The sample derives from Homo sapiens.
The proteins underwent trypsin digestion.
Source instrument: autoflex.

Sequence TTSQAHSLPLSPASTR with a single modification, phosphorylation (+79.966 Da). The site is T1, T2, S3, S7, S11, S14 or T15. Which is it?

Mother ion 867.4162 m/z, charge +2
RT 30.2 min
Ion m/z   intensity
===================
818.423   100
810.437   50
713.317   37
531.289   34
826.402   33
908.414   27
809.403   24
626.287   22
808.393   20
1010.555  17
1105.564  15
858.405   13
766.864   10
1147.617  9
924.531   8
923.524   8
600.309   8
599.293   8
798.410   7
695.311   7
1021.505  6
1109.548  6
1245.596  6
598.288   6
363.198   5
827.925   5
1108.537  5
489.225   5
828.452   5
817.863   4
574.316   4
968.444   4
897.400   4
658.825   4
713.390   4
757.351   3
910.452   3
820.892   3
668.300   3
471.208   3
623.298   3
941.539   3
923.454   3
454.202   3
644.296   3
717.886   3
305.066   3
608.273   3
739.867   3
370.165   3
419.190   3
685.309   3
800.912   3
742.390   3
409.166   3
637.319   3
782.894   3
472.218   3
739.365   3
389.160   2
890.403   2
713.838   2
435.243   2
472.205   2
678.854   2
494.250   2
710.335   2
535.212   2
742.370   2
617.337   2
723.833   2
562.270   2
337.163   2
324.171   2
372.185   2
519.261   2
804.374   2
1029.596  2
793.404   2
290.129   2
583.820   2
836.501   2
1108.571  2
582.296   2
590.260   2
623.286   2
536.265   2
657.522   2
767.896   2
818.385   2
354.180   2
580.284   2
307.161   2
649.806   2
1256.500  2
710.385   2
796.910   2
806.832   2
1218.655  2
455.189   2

S11 carries the modification: TTSQAHSLPLS(ph)PASTR. For y3 at 363.198 and y5 at 531.289, S11 gives a match and placement on S14 gives none. Localization to S11 is in line with b7 at 713.317, b8 at 826.402 and y8 at 908.414; localization to S7 is not. Modification at S11 explains y3 at 363.198 and y5 at 531.289; modification at T15 does not.

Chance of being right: 99%
Assignments:
internal QAH	337.163
y3	363.198
b5-NH3	472.205
b5	489.225
y5	531.289
y11-H3PO4^2	574.316
a6	598.288
y6-H3PO4	600.309
b6-H2O	608.273
y11^2	623.298
b6	626.287
y12^2	658.825
b7-H2O	695.311
b7	713.317
y7-H3PO4	713.390
y13-H2O^2	713.838
y14-H2O^2	757.351
y15-H3PO4^2	767.896
a8	798.410
b8-H2O	808.393
y8-H3PO4	810.437
parent-H3PO4^2	818.423
b8	826.402
parent-H2O^2	858.405
y8-H2O	890.403
y8	908.414
b9	923.454
y9-H3PO4	923.524
y9-H3PO4 iso1	924.531
y10-H3PO4	1010.555
y9	1021.505
b11-H3PO4	1105.564
y10	1108.537
y10 iso1	1109.548
y11-H3PO4	1147.617
y12-H3PO4	1218.655
y11	1245.596